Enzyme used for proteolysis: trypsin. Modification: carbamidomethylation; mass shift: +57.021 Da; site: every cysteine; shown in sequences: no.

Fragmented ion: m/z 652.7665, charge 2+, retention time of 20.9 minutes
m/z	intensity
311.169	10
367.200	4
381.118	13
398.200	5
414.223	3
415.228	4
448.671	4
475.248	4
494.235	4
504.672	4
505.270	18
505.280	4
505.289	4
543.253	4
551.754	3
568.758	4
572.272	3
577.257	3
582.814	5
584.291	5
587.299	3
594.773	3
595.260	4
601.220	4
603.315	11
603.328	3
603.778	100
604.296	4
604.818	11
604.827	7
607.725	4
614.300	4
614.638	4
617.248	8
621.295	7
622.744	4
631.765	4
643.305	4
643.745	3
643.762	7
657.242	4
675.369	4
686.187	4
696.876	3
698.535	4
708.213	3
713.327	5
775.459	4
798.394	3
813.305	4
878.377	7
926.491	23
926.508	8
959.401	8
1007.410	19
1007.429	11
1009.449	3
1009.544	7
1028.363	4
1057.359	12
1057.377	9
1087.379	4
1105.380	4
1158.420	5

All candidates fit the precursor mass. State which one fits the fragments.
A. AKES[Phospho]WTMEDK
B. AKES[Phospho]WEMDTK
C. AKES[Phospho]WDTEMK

Choice B, AKES[Phospho]WEMDTK. Ion matches (b and y): 3 for A, 5 for B and 3 for C.

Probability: 0.99
Peaks accounted for: y4 at 494.24; y8 at 1105.38; y9²⁺ at 617.25; b8 at 1057.38; b9 at 1158.42; y7-H3PO4 at 878.38; y8-H3PO4 at 1007.41; y8-H2O at 1087.38; b3-H2O at 311.17; b4-H3PO4 at 398.20; b5-H3PO4 at 584.29; b6-H3PO4 at 713.33; b8-H3PO4 at 959.40; parent-H3PO4²⁺ at 603.78; parent-H2O²⁺ at 643.76